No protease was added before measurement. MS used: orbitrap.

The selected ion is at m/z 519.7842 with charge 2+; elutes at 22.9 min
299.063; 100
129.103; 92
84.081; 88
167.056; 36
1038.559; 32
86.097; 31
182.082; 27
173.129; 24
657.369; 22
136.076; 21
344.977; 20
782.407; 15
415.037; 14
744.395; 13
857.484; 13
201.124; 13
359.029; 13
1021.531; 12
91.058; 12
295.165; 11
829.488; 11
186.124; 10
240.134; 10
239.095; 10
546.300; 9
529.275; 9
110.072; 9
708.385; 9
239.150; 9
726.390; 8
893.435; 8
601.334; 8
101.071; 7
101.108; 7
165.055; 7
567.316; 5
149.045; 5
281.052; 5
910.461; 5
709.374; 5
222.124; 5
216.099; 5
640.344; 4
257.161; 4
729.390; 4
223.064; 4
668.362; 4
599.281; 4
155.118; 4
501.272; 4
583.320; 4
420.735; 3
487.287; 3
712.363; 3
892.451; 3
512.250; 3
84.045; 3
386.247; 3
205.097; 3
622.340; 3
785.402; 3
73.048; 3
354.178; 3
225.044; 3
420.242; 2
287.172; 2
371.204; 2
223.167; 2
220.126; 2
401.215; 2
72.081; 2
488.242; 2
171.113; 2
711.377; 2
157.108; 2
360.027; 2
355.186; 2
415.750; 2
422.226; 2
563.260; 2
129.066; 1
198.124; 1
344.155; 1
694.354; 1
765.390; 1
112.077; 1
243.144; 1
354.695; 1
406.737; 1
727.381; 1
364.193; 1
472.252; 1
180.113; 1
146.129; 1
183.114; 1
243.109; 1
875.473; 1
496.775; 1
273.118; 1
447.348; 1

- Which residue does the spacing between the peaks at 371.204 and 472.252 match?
  The gap is 101.048, which matches threonine (T), residue mass 101.048.

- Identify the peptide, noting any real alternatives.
  KQNTGKSLY
Confidence: 0.99

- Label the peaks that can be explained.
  {"y1+": 182.08, "y2+": 295.17, "y5+": 567.32, "y6+": 668.36, "y7+": 782.41, "y8+": 910.46, "b2+": 257.16, "b3+": 371.20, "b4+": 472.25, "b5+": 529.28, "b6+": 657.37, "b7+": 744.40, "b8+": 857.48, "y8-H2O+": 892.45, "y8-NH3+": 893.44, "b2-H2O+": 239.15, "b2-NH3+": 240.13, "b3-NH3+": 354.18, "b5-NH3+": 512.25, "b6-NH3+": 640.34, "b7-H2O+": 726.39, "b7-NH3+": 727.38, "b8-H2O++": 420.24, "b8-NH3++": 420.74, "a1+": 101.11, "a8+": 829.49, "prec+": 1038.56, "int NTG": 273.12, "int TGK": 287.17, "int QNT": 344.16, "int NTGK": 401.22, "imm. Q-NH3": 84.05, "imm. K-NH3": 84.08, "imm. L/I": 86.10, "imm. Q": 101.07, "imm. Y": 136.08}

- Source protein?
  Zinc finger protein 40 (HIVEP1, P15822), residues 1992 to 2000.

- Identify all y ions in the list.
  y1, y2, y5, y6, y7 and y8.